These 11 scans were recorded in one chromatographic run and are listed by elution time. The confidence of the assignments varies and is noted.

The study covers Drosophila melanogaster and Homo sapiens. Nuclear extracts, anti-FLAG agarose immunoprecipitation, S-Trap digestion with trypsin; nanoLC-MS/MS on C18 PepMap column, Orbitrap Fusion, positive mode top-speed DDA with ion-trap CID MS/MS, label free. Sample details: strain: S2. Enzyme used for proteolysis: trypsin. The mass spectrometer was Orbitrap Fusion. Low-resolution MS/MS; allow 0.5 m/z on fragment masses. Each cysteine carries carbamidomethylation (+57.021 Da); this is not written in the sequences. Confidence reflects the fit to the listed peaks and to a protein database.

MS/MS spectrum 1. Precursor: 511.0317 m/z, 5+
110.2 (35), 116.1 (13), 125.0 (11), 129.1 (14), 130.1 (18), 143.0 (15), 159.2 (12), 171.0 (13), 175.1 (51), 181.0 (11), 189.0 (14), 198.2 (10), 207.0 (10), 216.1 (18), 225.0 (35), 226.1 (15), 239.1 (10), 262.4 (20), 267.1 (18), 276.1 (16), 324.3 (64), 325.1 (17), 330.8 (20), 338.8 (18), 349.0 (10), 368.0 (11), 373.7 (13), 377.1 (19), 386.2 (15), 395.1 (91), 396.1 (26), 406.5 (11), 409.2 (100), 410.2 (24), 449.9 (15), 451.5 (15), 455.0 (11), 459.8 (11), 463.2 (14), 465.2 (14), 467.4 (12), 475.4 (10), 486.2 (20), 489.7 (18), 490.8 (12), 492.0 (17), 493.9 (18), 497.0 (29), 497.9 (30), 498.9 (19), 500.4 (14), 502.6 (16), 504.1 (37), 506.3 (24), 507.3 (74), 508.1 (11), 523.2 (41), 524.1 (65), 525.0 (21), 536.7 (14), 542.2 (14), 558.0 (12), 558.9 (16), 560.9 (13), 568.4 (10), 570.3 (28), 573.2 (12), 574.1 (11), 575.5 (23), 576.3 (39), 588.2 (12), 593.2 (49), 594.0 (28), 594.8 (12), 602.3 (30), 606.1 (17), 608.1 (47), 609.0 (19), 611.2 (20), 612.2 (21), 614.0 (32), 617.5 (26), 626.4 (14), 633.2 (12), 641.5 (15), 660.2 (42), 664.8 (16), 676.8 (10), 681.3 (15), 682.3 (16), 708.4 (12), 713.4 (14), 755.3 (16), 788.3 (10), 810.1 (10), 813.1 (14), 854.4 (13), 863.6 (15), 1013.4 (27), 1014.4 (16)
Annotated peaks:
ion	m/z
y_1	175.1
y_3	409.2
y_4	523.2
y_5	660.2
y_6	788.3
y_8	1013.4
y_12^2	755.3
y_12^3	504.1
y_13^2	813.1
y_14^2	863.6
y_15^3	614.0
b_2	225.0
b_4	395.1
b_4^2	198.2
b_5	524.1
b_6	611.2
b_2-H2O	207.0
b_4-H2O	377.1
H immonium	110.2
b_4+i	396.1
y_3+i	410.2
b_5+i	525.0
Peptide call: HSVAESTNTDEEHTPQQHNPHR, probability 99%
Elemental formula: C103H155N37O40 | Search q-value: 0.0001 | Precursor neutral mass: 2550.122 Da

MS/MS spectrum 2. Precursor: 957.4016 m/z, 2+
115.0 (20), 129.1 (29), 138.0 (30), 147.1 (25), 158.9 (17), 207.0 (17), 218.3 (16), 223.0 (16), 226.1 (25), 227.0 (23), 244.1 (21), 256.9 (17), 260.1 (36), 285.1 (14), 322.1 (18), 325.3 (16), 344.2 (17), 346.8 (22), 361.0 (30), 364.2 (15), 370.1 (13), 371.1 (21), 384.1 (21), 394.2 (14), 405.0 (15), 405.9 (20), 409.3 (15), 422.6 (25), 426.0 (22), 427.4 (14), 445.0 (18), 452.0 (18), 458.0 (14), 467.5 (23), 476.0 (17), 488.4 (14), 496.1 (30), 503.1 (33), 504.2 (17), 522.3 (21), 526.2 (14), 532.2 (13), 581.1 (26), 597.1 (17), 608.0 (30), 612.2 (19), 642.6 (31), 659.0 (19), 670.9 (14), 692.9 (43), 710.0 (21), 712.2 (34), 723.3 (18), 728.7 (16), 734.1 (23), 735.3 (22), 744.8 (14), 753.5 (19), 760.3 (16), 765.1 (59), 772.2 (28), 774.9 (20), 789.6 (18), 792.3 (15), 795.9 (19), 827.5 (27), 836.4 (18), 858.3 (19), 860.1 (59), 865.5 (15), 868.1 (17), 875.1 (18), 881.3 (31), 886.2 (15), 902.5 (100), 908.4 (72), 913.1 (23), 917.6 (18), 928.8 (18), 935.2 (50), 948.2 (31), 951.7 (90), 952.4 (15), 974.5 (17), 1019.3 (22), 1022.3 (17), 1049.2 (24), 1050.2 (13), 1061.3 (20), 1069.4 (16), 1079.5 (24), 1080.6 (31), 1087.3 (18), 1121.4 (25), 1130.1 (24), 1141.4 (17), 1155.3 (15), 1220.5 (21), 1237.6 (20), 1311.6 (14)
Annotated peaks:
ion	m/z
y_3	361.0
y_4	476.0
y_7	765.1
y_9	935.2
y_10	1022.3
y_11	1079.5
y_13	1237.6
y_4-H2O	458.0
y_11-H2O	1061.3
b_7-H2O	659.0
p-H2O^2	948.2
Peptide call: DSNSTTASAGSAVSSDDGER, probability 75%
Precursor neutral mass: 1912.789 Da

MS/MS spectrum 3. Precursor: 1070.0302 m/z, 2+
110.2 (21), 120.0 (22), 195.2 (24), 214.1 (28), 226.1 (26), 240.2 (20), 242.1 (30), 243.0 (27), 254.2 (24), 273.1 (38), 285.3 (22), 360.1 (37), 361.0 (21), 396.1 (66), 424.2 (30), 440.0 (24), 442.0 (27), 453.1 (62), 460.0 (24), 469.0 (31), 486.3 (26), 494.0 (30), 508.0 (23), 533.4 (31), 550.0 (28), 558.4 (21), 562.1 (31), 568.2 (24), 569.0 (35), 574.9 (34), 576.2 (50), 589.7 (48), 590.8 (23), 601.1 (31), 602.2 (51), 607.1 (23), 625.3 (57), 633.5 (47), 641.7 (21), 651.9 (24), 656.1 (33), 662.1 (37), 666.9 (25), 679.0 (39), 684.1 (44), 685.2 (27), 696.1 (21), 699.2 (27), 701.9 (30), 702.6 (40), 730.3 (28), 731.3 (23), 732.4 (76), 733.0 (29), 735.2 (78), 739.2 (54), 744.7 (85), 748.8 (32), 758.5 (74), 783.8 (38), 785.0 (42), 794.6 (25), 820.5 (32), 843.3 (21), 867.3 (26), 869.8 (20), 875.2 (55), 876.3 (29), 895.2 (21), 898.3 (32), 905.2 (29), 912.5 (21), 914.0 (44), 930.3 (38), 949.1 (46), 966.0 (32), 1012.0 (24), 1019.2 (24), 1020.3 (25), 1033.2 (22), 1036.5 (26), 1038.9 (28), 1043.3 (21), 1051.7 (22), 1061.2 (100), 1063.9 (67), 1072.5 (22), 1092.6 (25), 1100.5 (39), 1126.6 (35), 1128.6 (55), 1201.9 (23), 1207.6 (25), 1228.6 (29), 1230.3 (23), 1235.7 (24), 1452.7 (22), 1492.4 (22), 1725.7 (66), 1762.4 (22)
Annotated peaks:
ion	m/z
y_5	576.2
y_6	633.5
y_7	732.4
y_11^2	569.0
y_15	1452.7
y_18	1725.7
y_20^2	949.1
y_2-H2O	242.1
b_2-NH3	226.1
b_4-H2O	396.1
b_6-H2O	568.2
p-H2O^2	1061.2
Peptide call: QNNGATTSAGTTTTTVGNTTIK, probability 90%
Elemental formula: C85H147N27O37 | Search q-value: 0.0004 | Precursor neutral mass: 2138.046 Da

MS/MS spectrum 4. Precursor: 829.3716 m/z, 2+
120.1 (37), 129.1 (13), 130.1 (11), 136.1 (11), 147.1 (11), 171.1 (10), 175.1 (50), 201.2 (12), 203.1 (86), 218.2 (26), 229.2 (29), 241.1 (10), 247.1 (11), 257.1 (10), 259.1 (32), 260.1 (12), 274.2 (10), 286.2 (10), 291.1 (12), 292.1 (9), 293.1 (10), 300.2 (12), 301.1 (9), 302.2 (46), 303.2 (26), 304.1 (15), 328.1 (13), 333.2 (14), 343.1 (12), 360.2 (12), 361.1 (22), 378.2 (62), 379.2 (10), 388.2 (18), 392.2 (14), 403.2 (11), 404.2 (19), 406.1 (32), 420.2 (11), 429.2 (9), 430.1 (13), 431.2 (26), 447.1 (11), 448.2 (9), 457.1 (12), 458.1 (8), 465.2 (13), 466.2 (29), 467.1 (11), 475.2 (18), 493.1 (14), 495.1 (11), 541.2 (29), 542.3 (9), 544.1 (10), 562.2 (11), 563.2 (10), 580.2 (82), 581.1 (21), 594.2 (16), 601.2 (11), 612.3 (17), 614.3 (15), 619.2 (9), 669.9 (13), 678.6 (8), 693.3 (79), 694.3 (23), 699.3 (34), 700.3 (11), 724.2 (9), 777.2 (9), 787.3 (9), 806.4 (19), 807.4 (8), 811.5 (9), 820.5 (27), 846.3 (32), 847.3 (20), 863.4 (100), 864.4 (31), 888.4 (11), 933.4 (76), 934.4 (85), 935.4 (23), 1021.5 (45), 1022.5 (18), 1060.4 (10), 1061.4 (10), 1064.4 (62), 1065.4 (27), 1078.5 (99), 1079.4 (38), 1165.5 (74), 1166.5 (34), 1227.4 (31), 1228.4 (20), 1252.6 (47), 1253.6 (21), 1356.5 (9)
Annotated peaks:
ion	m/z
y_1	147.1
y_2	218.2
y_3	333.2
y_4	404.2
y_5	541.2
y_6	612.3
y_7	699.3
y_8	846.3
y_9	933.4
y_10	1064.4
y_11	1227.4
y_11^2	614.3
y_12	1356.5
b_2	203.1
b_3	302.2
b_4	431.2
y_1-H2O	129.1
a_2	175.1
a_3	274.2
a_4	403.2
b_5 or y_6-H2O	594.2
p-H2O^2	820.5
F immonium	120.1
Y immonium	136.1
y_5+i	542.3
y_7+i	700.3
y_8+i	847.3
y_10+i	1065.4
y_11+i	1228.4
Peptide call: MAVEYMSFSAHADAK, probability 99%
Elemental formula: C72H108N18O23S2 | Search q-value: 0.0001 | Precursor neutral mass: 1656.729 Da

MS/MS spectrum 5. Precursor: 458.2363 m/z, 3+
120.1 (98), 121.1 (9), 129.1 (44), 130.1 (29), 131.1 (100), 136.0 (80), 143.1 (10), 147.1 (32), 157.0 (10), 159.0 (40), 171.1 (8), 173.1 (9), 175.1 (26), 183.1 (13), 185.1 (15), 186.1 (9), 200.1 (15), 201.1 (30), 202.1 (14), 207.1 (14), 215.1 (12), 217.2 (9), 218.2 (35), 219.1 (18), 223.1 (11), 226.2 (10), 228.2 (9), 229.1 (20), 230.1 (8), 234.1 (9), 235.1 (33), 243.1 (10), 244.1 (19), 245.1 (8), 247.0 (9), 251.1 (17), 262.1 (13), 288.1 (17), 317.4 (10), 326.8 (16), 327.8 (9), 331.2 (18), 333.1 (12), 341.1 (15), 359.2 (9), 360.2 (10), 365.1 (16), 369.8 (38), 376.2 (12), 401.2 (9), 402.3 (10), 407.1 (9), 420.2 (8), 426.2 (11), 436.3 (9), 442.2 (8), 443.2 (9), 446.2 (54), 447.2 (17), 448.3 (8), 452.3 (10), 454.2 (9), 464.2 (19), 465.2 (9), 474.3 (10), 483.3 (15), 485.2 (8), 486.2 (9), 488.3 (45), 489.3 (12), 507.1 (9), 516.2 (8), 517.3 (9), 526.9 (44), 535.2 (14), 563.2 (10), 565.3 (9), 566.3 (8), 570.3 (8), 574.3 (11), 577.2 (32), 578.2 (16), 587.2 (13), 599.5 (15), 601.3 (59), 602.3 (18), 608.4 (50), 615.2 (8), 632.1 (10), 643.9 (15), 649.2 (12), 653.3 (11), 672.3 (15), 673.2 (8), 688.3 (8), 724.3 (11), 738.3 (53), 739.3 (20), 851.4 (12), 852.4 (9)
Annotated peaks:
ion	m/z
y_1	147.1
y_2	218.2
y_3	331.2
y_4	446.2
y_5	577.2
y_6	724.3
b_3^2	159.0
b_5	535.2
b_6	649.2
y_1-H2O	129.1
y_2-H2O	200.1
y_2-NH3	201.1
b_4 or b_8^2	464.2
F immonium	120.1
Peptide call: KTSFANFMDIAK, probability 99%
Elemental formula: C62H97N15O18S | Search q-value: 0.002 | Precursor neutral mass: 1371.687 Da

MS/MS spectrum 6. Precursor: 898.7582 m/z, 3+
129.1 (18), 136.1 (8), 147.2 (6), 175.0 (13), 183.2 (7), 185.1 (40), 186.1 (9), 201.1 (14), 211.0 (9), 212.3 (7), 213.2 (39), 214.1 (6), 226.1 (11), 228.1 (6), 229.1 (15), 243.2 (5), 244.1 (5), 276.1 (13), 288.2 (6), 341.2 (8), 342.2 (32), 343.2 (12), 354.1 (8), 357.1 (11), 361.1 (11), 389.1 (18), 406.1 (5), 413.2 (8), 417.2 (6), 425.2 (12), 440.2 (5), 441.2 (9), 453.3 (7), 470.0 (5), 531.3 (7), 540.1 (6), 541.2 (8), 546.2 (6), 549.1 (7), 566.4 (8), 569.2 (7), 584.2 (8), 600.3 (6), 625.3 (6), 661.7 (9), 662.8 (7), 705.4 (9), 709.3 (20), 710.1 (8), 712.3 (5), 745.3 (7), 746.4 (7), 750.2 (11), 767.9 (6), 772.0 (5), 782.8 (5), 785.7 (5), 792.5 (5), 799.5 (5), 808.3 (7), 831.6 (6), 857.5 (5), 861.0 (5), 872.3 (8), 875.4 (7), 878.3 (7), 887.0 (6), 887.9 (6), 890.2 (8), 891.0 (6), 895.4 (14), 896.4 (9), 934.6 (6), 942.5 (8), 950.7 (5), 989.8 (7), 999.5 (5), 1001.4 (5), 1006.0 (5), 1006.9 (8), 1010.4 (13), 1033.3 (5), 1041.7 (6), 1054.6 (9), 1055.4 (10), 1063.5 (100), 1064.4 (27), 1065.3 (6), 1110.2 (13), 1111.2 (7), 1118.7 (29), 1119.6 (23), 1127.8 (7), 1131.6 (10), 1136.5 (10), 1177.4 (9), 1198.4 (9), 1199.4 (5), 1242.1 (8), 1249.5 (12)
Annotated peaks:
ion	m/z
y_1	175.0
y_2	288.2
y_3	417.2
y_4	546.2
y_5	709.3
y_6	808.3
y_7	895.4
y_8	1010.4
y_10	1198.4
y_18^2	1063.5
y_20^2	1177.4
b_2	213.2
b_3	342.2
b_4	441.2
b_5	569.2
y_18-H2O^2	1054.6
y_19-H2O^2	1118.7
a_2	185.1
Y immonium	136.1
y_7+i	896.4
y_10+i	1199.4
Peptide call: LVEVQPQQTKDDDGMDSVYEELR, probability 99%
Elemental formula: C113H180N30O44S | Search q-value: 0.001 | Precursor neutral mass: 2693.253 Da

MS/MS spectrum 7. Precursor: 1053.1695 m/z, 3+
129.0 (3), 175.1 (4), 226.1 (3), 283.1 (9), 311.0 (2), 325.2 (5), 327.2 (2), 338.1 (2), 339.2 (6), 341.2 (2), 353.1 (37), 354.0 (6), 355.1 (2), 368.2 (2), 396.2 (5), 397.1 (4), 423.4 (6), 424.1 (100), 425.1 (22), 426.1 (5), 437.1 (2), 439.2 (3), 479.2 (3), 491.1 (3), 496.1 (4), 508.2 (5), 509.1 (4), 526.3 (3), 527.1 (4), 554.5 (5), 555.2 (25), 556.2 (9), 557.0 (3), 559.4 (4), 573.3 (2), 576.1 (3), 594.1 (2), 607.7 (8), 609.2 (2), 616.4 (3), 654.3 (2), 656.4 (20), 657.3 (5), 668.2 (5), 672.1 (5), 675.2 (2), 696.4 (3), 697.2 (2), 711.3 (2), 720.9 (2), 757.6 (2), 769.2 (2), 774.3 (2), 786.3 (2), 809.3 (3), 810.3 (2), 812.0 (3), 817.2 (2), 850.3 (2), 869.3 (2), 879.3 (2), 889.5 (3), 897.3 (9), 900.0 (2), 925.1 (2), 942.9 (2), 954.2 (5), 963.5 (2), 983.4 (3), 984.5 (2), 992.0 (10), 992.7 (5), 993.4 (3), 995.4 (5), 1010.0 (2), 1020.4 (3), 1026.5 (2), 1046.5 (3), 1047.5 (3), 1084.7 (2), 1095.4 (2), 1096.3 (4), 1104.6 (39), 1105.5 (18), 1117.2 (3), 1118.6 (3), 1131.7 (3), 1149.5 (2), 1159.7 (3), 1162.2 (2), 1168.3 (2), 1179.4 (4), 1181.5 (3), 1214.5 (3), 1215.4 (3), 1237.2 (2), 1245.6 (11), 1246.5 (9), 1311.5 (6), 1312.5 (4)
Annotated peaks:
ion	m/z
y_1	175.1
y_3	439.2
y_4	576.1
y_8	1020.4
y_10	1214.5
y_11	1311.5
y_11^2	656.4
y_19^2	992.0
y_22^2	1104.6
y_25^2	1245.6
b_3	353.1
b_4	424.1
b_5	555.2
b_6	668.2
b_4+i	425.1
b_5+i	556.2
y_10+i	1215.4
y_11+i	1312.5
Peptide call: (pyro)-QQLAMLPGQPGAPSGSGSAQPPPGQQMHYTR, probability 99%
Elemental formula: C135H209N41O43S2 | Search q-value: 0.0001 | Precursor neutral mass: 3156.487 Da

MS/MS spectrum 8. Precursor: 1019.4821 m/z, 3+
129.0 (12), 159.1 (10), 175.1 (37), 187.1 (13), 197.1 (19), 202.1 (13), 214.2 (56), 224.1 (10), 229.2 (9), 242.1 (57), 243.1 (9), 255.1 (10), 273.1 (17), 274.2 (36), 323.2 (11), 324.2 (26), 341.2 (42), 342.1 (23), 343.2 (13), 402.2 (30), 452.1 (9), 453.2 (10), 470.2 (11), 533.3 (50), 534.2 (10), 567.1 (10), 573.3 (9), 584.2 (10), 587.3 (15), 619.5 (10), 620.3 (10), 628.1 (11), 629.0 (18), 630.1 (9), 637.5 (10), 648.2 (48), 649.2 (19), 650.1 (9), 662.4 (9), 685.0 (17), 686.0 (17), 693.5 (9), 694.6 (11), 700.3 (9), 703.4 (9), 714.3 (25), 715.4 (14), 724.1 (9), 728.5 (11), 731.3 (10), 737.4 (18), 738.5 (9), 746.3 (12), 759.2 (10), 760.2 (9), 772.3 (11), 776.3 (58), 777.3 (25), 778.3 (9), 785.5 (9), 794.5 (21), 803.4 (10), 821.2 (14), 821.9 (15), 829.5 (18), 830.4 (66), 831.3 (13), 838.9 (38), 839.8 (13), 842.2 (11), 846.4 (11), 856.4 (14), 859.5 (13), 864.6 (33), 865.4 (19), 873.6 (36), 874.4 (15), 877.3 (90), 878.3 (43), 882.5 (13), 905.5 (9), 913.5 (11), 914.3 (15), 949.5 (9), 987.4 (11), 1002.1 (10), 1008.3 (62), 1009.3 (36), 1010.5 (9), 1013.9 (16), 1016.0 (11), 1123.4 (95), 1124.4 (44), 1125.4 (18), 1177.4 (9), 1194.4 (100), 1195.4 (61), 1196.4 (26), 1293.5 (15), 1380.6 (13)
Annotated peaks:
ion	m/z
y_1	175.1
y_2	274.2
y_3	402.2
y_4	533.3
y_5	648.2
y_6	776.3
y_7	877.3
y_8	1008.3
y_9	1123.4
y_10	1194.4
y_11	1293.5
y_12	1380.6
b_2	242.1
b_3	341.2
b_4	470.2
b_5	584.2
b_6	731.3
b_7	846.4
b_13^2	746.3
b_14^2	803.4
b_15^2	838.9
b_16^2	882.5
b_2-H2O	224.1
b_3-H2O	323.2
b_3-NH3	324.2
b_4-NH3	453.2
b_6-NH3	714.3
b_14-H2O^2	794.5
b_16-H2O^2	873.6
a_2	214.2
y_4+i	534.2
y_5+i	649.2
b_6-NH3+i	715.4
y_6+i	777.3
y_7+i	878.3
y_8+i	1009.3
y_9+i	1124.4
y_10+i	1195.4
Peptide call: QLVENFDKDTTLSNASVADMTQDMQVR, probability 99%
Elemental formula: C126H206N36O48S2 | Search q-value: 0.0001 | Precursor neutral mass: 3055.424 Da

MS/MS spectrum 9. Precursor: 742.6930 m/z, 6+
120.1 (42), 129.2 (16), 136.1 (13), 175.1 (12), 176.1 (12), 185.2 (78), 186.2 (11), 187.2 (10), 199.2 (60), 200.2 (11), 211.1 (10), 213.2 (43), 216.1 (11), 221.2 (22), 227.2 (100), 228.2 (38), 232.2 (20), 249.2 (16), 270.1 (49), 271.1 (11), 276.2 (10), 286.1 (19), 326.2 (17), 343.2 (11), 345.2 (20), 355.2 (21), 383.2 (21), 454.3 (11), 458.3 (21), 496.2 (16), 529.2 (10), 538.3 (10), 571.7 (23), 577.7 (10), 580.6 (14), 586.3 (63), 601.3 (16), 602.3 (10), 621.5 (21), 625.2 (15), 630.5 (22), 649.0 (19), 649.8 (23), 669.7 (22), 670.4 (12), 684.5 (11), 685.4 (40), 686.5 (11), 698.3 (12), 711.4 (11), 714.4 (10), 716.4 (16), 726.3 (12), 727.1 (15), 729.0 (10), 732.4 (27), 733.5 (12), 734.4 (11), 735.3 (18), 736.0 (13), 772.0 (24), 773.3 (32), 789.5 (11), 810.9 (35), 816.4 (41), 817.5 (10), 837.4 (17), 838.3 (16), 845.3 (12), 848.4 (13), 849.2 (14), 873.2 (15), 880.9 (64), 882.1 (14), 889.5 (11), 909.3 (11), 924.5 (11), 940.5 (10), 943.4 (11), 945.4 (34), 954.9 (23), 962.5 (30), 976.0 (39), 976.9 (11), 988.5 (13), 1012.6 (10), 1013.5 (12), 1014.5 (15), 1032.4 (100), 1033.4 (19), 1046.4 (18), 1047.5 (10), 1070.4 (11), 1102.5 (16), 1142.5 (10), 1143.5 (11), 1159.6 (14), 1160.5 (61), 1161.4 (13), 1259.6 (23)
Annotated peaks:
ion	m/z
y_4	538.3
y_8	909.3
y_9	1046.4
y_20^3	773.3
y_21^3	810.9
y_26^3	976.0
b_2	213.2
y_2-H2O	276.2
a_2	185.2
b_18^2 or b_26^3	954.9
F immonium	120.1
y_9+i	1047.5
Peptide call: IVFTGEGDHEPESQPGDIIILLDEKEHSTFAHAGQDLMM(ox)K, probability 65%; IVFTGEGDHEPESQPGDIIILLDEKEHSTFAHAGQDLM(ox)MK, probability 25%
Precursor neutral mass: 4450.114 Da

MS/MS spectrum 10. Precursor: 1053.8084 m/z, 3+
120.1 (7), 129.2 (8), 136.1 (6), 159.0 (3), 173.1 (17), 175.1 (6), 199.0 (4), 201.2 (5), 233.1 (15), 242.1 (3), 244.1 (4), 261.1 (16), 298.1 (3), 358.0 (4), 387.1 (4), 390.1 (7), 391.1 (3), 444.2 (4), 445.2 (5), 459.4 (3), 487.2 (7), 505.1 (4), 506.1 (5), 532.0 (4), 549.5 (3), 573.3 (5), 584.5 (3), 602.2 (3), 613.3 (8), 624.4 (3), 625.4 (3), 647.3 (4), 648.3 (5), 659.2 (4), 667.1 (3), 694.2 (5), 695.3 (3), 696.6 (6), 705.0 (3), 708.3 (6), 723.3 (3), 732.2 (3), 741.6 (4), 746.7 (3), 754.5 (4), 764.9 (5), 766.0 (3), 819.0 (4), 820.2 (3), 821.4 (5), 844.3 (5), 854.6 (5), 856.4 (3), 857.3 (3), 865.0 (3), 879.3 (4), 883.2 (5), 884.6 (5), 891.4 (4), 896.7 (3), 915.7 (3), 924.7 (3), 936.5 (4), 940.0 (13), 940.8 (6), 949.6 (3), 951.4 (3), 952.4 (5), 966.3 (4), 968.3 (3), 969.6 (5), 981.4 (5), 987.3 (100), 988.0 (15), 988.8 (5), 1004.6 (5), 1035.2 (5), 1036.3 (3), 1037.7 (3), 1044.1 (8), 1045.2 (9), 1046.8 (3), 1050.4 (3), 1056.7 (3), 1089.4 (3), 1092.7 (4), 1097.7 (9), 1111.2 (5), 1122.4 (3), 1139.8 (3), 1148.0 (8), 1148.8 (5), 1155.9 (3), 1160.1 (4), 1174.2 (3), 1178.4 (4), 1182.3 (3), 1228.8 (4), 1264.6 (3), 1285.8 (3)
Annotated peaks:
ion	m/z
y_1	175.1
y_5	708.3
y_6	821.4
y_7	949.6
y_15^2	940.0
y_17^2	1097.7
y_23^3	987.3
b_2	201.2
b_3	298.1
b_8	966.3
a_2	173.1
Y immonium	136.1
W immonium	159.0
Peptide call: SLPYEDCTWELEEDVDNDKIEQYLR, probability 99%
Elemental formula: C137H203N33O51S | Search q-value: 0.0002 | Precursor neutral mass: 3158.403 Da

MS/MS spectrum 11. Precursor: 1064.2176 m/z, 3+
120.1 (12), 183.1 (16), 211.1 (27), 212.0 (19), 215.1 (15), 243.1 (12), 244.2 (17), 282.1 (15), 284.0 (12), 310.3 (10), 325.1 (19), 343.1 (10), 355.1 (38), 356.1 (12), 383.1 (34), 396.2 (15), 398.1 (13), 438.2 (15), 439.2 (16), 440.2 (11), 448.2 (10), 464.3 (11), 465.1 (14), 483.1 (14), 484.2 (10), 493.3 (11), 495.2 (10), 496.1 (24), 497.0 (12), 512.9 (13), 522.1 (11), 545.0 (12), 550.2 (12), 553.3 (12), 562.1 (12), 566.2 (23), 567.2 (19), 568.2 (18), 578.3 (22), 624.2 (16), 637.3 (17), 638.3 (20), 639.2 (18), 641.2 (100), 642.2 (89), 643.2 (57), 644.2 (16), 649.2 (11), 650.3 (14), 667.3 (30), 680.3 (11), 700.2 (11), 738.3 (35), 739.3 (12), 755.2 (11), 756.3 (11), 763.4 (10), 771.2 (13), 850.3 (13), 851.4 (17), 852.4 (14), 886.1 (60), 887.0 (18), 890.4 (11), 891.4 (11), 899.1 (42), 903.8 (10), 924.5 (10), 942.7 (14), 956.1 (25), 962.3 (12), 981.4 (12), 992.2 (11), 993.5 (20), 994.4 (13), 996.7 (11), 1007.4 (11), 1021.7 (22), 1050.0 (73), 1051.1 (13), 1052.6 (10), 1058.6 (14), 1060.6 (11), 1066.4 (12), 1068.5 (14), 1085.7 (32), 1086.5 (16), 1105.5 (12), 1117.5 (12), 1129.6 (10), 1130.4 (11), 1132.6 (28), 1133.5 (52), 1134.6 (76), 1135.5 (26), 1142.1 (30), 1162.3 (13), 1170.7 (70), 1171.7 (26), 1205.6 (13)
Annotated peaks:
ion	m/z
y_6	562.1
y_10	962.3
y_18^2	850.3
y_19^2	899.1
y_20^2	956.1
y_22^2	1050.0
y_23^2	1085.7
y_24^2	1142.1
y_25^2	1170.7
b_3	325.1
b_4	396.2
b_5	483.1
b_7	667.3
b_8	738.3
b_9	851.4
b_5-H2O	465.1
b_6-H2O	578.3
b_7-NH3	650.3
b_10-NH3	891.4
y_21^2 or b_11	1021.7
b_8+i	739.3
Peptide call: NPLASLAALGLAGMNPASTGGINHTGELSASAAR, probability 99%
Elemental formula: C134H224N42O46S | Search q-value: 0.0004 | Precursor neutral mass: 3189.631 Da